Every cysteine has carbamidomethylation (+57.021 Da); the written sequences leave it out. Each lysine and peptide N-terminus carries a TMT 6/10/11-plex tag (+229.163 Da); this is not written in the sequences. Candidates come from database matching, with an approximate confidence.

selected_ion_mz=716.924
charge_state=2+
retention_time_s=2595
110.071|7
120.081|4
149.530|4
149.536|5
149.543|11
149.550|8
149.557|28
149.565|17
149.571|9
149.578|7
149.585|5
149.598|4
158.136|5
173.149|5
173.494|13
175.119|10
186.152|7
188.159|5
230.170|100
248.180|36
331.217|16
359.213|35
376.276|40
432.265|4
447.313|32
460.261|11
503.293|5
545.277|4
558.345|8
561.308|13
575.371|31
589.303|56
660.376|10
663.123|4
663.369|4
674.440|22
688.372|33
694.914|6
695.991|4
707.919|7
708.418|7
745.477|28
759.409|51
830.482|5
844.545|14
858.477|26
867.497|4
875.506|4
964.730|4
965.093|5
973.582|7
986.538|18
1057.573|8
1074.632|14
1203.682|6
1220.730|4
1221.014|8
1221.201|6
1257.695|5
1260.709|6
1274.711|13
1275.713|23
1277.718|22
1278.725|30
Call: ETEVAVQAK
Confidence in the match: almost certain
PTMs: only the fixed ones
Matched intensity: 62%
Backbone bonds with an ion: 8 of 8
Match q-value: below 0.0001
Residues the ladder does not order: none
Annotated peaks:
230.170  cleaved tag
331.217  a1
359.213  b1
376.276  y1
432.265  a2
447.313  y2
460.261  b2
558.345  y3-NH3
561.308  a3
575.371  y3
589.303  b3
660.376  a4
674.440  y4
688.372  b4
707.919  parent-H2O^2
708.418  parent-NH3^2
745.477  y5
759.409  b5
830.482  a6
844.545  y6
858.477  b6
973.582  y7
986.538  b7
1057.573  b8
1074.632  y8

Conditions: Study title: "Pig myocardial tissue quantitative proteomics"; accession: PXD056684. Sample organism: Sus scrofa domesticus. Conditions of this sample: strain: Large White; material: myocardial tissue. The proteins were cleaved with trypsin. Acquisition details: instrument Orbitrap Fusion, fragmentation HCD.